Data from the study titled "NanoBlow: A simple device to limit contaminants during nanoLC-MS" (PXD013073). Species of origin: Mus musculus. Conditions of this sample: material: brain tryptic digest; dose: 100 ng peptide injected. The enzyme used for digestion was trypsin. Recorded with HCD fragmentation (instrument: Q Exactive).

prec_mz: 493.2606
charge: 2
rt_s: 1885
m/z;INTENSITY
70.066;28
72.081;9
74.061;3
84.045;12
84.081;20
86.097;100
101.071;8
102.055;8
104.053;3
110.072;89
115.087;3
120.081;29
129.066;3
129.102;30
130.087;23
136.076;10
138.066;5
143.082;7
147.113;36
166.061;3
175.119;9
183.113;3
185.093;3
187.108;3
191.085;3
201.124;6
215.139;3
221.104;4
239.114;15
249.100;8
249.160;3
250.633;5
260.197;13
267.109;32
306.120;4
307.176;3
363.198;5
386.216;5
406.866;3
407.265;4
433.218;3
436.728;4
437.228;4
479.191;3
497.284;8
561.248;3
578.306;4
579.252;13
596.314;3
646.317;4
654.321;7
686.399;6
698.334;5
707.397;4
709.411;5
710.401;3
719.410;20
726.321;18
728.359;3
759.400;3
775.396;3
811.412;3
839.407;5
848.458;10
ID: HEGPSAFLK, near certain, 99%
Molecular formula: C45H68N12O13 | Backbone bonds with an ion: 5 of 8 | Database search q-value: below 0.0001 | Protein match: Mitochondrial glutamate carrier 1 (Slc25a22, Q9D6M3) | Residues: 278-286 | Neutral mass: 984.507 Da | Order not shown by the fragments: G3-A6
Fragment assignments: P immonium at 70.066, E-H2O immonium at 84.045, K-NH3 immonium at 84.081, L/I immonium at 86.097, E immonium at 102.055, H immonium at 110.072, F immonium at 120.081, y1-H2O at 129.102, y1-NH3 at 130.087, y1 at 147.113, int(PS) at 185.093, a2 at 239.114, b2-H2O at 249.100, y2 at 260.197, b2 at 267.109, b3-H2O at 306.120, y3 at 407.265, b6-H2O at 561.248, b6 at 579.252, y7 at 719.410, b7 at 726.321, a8 at 811.412, b8 at 839.407, y8 at 848.458